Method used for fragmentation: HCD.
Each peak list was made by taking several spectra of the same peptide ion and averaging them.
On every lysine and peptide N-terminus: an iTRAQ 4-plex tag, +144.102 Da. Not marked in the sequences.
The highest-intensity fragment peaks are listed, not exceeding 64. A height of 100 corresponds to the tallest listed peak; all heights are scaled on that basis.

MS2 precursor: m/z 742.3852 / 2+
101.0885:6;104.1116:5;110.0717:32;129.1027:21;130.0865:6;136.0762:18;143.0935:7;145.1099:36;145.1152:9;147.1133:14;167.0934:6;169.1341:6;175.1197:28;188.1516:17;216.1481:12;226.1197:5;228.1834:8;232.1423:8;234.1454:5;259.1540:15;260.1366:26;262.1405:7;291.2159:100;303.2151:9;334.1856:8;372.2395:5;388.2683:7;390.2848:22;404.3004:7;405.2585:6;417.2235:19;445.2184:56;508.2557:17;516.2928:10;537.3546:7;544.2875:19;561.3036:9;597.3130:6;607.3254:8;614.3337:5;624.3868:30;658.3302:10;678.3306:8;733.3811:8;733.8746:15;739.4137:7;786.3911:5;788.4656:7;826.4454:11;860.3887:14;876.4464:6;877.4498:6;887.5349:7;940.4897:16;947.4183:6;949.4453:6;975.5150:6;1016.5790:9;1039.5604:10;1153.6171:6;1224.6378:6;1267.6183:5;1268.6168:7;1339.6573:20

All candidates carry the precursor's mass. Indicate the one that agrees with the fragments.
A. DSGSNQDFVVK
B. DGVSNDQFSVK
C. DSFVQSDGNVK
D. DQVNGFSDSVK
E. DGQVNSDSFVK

Option E. Matched b and y ions per candidate: 4 for A, 6 for B, 4 for C, 6 for D and 15 for E.

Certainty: confident, 99%
Interpreted peaks:
| m/z | ion |
|---|---|
| 291.2159 | y1 |
| 445.2184 | b3 |
| 145.1099 | intact tag |
| 624.3868 | y4 |
| 260.1366 | b1 |
| 390.2848 | y2 |
| 417.2235 | a3 |
| 544.2875 | b4 |
| 940.4897 | y7 |
| 733.8746 | precursor-NH3^2 |
| 860.3887 | b7 |
| 826.4454 | y6 |
| 658.3302 | b5 |
| 516.2928 | a4 |
| 1039.5604 | y8 |
| 232.1423 | a1 |
| 733.3811 | precursor-H2O^2 |
| 537.3546 | y3 |
| 739.4137 | y5 |
| 947.4183 | b8 |
| 1224.6378 | y10 |